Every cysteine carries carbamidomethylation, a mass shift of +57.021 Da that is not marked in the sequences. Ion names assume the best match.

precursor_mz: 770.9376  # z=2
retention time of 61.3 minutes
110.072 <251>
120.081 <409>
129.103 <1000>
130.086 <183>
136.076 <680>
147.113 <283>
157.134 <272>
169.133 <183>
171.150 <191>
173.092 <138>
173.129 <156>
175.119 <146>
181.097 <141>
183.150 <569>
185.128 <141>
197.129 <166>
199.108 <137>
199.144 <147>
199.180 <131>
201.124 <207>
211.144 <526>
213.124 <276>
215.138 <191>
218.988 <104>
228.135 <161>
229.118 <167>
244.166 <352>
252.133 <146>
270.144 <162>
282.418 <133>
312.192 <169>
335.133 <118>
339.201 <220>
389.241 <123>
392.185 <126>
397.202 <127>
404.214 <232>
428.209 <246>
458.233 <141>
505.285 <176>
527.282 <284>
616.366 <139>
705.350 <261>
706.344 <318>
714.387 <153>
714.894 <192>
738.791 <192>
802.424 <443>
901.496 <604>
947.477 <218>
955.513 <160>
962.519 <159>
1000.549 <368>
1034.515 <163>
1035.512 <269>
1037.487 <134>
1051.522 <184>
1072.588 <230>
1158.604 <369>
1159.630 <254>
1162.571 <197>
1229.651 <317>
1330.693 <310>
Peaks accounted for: 147.113 -> y1 +K; 404.214 -> y4 +DAA; 616.366 -> y6 +VI; 802.424 -> y8 +AD; 901.496 -> y9 +V; 1000.549 -> y10 +V; 714.387 -> y15(2+); 211.144 -> b2 +LP; 312.192 -> b3 +T; 129.103 -> y1-H2O; 130.086 -> y1-NH3; 201.124 -> y2-NH3; 183.150 -> a2; 252.133 -> internal PTA-H2O; 270.144 -> internal PTA; 527.282 -> internal PTASAV; 714.894 -> y15(2+)+i
Candidate: LPTASAVVADVIDAAK (99%)
Mods: none
Precursor error: +6.4 ppm
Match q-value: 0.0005
From protein: Homoserine dehydrogenase (ANACAC_03242, B0MH05)
Species: Anaerostipes caccae
Observed mass: 1539.861 Da
Residues the ladder does not order: A4-A6, A9-D10, V11-I12, D13-A15

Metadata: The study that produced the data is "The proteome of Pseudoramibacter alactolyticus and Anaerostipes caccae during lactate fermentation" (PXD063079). Organisms in this study: Anaerostipes caccae and Pseudoramibacter alactolyticus. The sample: material: cells; time: mid-exponential phase. The sample was digested using trypsin. Acquisition details: instrument Q Exactive, fragmentation HCD.